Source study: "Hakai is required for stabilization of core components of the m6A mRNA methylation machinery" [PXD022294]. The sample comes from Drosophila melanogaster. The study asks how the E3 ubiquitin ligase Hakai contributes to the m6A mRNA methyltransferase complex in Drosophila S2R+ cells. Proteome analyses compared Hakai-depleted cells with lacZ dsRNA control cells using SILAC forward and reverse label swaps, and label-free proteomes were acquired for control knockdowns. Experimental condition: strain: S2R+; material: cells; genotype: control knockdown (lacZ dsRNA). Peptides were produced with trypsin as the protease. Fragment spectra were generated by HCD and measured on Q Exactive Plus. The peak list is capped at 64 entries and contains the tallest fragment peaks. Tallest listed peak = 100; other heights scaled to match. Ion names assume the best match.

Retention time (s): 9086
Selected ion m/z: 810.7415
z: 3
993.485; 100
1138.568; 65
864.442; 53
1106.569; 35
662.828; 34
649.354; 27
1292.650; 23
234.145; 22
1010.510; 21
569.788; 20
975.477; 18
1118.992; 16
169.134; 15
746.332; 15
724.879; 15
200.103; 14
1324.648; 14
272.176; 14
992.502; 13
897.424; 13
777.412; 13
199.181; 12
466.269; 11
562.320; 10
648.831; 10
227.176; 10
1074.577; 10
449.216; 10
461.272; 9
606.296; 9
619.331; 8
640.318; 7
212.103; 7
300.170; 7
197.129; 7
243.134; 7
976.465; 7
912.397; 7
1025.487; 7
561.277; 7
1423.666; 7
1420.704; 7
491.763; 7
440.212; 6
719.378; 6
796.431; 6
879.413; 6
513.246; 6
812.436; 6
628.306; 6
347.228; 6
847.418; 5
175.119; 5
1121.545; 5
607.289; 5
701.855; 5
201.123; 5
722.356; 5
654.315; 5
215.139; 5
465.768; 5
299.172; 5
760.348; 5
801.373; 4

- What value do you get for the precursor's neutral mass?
  Neutral mass = 3 × (m/z − 1.00728) = 2429.203 Da.

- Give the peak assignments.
  993.49 [y9]; 1138.57 [b10]; 864.44 [y8]; 1106.57 [y10]; 662.83 [b11(2+)]; 649.35 [y6]; 1292.65 [y11]; 234.15 [y2]; 1010.51 [b9]; 569.79 [b10(2+)]; 975.48 [y9-H2O]; 1324.65 [b11]; 272.18 [int WI-CO]; 992.50 [b9-H2O]; 897.42 [b8]; 777.41 [y7]; 199.18 [a2]; 562.32 [y5]; 227.18 [b2]; 1074.58 [b10-CH4SO]; 449.22 [b8(2+)]; 461.27 [y4]; 300.17 [int WI]; 243.13 [int IE]; 976.47 [y9-NH3]; 561.28 [b10-NH3(2+)]; 1420.70 [y12]; 440.21 [b8-H2O(2+)]; 879.41 [b8-H2O]; 347.23 [y3]; 847.42 [y8-NH3]; 1121.55 [b10-NH3]; 701.86 [y12-H2O(2+)]; 201.12 [int SL]; 654.32 [b11-NH3(2+)]; 215.14 [int IE-CO]; 299.17 [int LNA]

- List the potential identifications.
  1) ILNAHM[+15.9949]NSLQWIESQSTNISK (near certain, 99%)